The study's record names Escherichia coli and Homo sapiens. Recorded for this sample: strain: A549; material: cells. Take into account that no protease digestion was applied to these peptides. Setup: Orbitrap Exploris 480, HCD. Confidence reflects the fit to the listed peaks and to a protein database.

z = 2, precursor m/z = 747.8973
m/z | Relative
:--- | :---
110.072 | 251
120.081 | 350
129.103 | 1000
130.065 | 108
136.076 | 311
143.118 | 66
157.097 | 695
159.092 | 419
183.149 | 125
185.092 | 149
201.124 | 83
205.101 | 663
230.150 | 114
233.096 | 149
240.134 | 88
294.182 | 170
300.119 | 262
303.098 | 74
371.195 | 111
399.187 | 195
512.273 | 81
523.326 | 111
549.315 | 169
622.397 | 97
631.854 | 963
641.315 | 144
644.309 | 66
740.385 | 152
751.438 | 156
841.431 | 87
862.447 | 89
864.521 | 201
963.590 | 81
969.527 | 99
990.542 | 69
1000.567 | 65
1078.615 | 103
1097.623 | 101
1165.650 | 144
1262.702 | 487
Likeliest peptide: TMPSDVLEVTKKF
P(correct): 99%
Modified residues: none | Theoretical neutral mass: 1493.7800 Da | Matched intensity: 61% | Protein: Eukaryotic initiation factor 4A-I (EIF4A1, P60842) | Organism: Homo sapiens | Order not fixed by the main ion series: T1-M2, T10-K11, K12-F13
Ion assignments:
| m/z | ion |
|---|---|
| 120.08 | imm(F) |
| 157.10 | PS-CO internal |
| 185.09 | PS internal |
| 201.12 | VT internal |
| 205.10 | a2+ |
| 230.15 | TK internal |
| 233.10 | b2+ |
| 294.18 | y2+ |
| 300.12 | PSD internal |
| 399.19 | PSDV internal |
| 512.27 | PSDVL internal |
| 523.33 | y4+ |
| 622.40 | y5+ |
| 631.85 | y11++ |
| 641.32 | PSDVLE internal |
| 751.44 | y6+ |
| 864.52 | y7+ |
| 963.59 | y8+ |
| 1078.62 | y9+ |
| 1165.65 | y10+ |
| 1262.70 | y11+ |